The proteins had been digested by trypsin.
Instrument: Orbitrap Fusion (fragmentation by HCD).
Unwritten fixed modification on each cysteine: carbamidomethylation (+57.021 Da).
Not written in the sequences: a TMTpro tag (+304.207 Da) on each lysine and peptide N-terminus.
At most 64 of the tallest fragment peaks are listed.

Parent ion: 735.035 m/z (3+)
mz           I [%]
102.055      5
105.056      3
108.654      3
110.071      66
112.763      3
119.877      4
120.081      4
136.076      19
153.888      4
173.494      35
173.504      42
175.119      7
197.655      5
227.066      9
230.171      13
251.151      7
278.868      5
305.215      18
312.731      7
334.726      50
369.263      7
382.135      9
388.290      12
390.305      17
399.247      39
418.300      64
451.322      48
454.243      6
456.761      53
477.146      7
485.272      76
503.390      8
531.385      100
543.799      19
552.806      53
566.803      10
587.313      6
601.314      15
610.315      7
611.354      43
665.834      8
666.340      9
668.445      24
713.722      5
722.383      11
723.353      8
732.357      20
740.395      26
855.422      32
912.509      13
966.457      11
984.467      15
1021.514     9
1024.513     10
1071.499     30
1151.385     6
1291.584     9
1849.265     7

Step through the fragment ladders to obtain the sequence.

Charge 3+ and m/z 735.035 put the neutral mass of the precursor at 2202.083 Da.

y ions in order from the C-terminus, measured from water plus a proton (19.018):
y1 451.322: +432.304 = K(+304.21)
y2 611.354: +160.032 = C(+57.02)
y3 740.395: +129.041 = E
y4 855.422: +115.027 = D
y5 984.467: +129.045 = E
y6 1071.499: +87.032 = S
y8 1291.584: +220.085 = possibly G + Y
From the last y ion to the whole peptide (MH+): 911.51 = an unassigned stretch

b series, reading in from the N-terminus, initial value a proton (1.007):
b1 418.300: +417.293 = L/I with the terminal +304.21
b2 531.385: +113.085 = L/I
b3 668.445: +137.060 = H
b5 912.509: +244.064 = possibly D + E

Reading, N- to C-terminus: LLH[244.064][220.085]SEDECK (unresolved stretches are given as masses). Each L may be isoleucine.

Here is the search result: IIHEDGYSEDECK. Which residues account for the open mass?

The gap of 244.064 is ED, calculated 244.070.
The gap of 220.085 is GY, calculated 220.085.
The whole peptide comes to 2202.076 Da, against 2202.083 measured.

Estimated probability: 0.99
Fragment assignments:
mz,ion
451.322,y1
611.354,y2
740.395,y3
855.422,y4
984.467,y5
1071.499,y6
1291.584,y8
418.300,b1
531.385,b2
668.445,b3
334.726,b3²⁺
399.247,b4²⁺
912.509,b5
456.761,b5²⁺
485.272,b6²⁺
566.803,b7²⁺
610.315,b8²⁺
732.357,b10²⁺
722.383,y3-H2O
966.457,y5-H2O
601.314,b8-H2O²⁺
665.834,b9-H2O²⁺
390.305,a1
503.390,a2
251.151,internal IH
382.135,internal HED
102.055,E immonium
110.071,H immonium
136.076,Y immonium
305.215,whole tag
666.340,b9-H2O²⁺ isotope